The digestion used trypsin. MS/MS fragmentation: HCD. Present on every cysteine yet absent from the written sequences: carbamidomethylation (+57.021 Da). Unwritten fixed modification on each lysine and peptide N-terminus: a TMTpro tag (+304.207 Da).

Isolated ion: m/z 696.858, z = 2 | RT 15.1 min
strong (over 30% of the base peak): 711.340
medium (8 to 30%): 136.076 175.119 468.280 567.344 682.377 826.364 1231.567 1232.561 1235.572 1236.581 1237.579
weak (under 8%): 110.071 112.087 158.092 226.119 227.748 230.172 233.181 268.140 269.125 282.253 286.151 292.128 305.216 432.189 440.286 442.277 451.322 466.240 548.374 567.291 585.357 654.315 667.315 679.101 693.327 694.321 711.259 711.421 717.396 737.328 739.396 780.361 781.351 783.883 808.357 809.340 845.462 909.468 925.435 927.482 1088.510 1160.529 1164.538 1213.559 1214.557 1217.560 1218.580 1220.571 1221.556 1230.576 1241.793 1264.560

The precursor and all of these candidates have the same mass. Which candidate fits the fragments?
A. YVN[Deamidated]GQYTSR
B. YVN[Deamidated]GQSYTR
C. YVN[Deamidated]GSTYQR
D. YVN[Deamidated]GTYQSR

Chosen: C (YVN[Deamidated]GSTYQR).

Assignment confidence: 99%
What each peak is: [(112.087, "immonium R-NH3"), (136.076, "immonium Y"), (158.092, "y1-NH3"), (175.119, "y1"), (286.151, "y2-NH3"), (292.128, "int(YQ)"), (305.216, "cleaved tag"), (440.286, "a1"), (466.240, "y3"), (468.280, "b1"), (567.291, "y4"), (567.344, "b2"), (654.315, "y5"), (682.377, "b3"), (693.327, "y6-H2O"), (694.321, "y6-NH3"), (711.340, "y6"), (739.396, "b4"), (808.357, "y7-H2O"), (809.340, "y7-NH3"), (826.364, "y7"), (909.468, "b6-H2O"), (925.435, "y8"), (927.482, "b6"), (1218.580, "b8")]